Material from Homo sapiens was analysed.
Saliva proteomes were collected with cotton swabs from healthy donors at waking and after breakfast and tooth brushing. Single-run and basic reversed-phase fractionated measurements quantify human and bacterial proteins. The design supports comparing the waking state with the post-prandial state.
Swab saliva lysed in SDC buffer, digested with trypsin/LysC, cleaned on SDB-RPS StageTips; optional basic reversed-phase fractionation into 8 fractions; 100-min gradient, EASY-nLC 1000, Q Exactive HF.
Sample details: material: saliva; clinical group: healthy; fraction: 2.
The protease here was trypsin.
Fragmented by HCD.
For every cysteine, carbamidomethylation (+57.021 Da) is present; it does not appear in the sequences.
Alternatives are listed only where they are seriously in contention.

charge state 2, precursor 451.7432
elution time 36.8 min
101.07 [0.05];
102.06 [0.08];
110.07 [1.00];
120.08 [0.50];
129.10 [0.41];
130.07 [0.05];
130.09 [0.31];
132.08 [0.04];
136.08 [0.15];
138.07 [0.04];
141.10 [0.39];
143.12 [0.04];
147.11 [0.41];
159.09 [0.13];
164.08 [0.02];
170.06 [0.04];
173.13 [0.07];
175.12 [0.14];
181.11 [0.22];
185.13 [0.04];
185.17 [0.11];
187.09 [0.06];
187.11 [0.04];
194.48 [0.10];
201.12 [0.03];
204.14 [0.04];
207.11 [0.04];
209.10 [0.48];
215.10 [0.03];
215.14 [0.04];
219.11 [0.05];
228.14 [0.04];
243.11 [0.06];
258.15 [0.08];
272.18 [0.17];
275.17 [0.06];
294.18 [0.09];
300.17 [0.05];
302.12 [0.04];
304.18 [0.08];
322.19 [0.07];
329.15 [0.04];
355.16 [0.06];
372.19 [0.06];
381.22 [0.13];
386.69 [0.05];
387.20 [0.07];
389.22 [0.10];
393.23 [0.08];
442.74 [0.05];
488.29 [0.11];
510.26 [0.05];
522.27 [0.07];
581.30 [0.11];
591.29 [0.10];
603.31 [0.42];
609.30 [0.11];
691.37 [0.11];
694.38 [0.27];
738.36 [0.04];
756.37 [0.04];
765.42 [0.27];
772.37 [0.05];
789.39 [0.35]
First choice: HALAESFK
Assignment confidence: 0.99
Chemical formula: C41H63N11O12; Theoretical neutral mass: 901.4658 Da; Error: +6.7 ppm; Share of listed intensity explained: 58%; Protein match: Ubiquitin carboxyl-terminal hydrolase 53 (USP53, Q70EK8); Residues: 100-107; Measured neutral mass: 901.472 Da; Residues the ladder does not order: none
Matched peaks:
imm E 102.06
imm H 110.07
imm F 120.08
y(1)-H2O 129.10
y(1)-NH3 130.09
y(1) 147.11
a(2) 181.11
AL internal 185.13
b(2) 209.10
y(2) 294.18
b(3)-H2O 304.18
b(3) 322.19
y(3) 381.22
b(4) 393.23
prec-H2O 2+ 442.74
y(4) 510.26
b(5) 522.27
y(5) 581.30
b(6)-H2O 591.29
b(6) 609.30
y(6) 694.38
b(7)-H2O 738.36
b(7) 756.37
y(7) 765.42